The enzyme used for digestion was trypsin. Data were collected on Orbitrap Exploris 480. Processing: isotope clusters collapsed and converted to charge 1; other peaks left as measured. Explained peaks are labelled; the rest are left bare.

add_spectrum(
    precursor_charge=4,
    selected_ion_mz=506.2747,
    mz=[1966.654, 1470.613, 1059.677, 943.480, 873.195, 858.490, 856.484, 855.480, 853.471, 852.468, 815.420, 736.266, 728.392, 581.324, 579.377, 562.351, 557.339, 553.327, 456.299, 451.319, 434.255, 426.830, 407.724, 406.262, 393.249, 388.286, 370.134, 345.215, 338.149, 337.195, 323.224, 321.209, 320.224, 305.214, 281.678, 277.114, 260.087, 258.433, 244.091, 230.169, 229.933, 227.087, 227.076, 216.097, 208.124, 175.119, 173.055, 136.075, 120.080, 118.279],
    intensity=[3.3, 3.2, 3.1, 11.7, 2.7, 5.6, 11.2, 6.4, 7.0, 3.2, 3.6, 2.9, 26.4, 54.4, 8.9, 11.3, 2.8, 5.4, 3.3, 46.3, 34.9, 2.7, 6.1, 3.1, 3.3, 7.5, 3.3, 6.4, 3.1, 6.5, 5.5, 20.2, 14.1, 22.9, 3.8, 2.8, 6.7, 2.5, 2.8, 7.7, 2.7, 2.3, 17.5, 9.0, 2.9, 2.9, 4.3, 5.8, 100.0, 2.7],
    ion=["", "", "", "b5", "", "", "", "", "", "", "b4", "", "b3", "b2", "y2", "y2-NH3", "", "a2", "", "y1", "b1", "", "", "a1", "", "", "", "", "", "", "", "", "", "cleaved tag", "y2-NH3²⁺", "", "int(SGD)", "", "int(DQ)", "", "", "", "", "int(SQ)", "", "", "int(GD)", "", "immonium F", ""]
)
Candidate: (tmtpro)-EFFSQLSGDQQK(tmtpro)
Est. probability: 99%
Elemental formula: C78[13C]14H142N18[15N]4O28
Monoisotopic mass: 2021.0715 Da
Mass error: -0.9 ppm
Intensity explained: 66%
Cleavages seen: 7 of 11
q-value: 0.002
Residues the ladder does not order: L6-Q10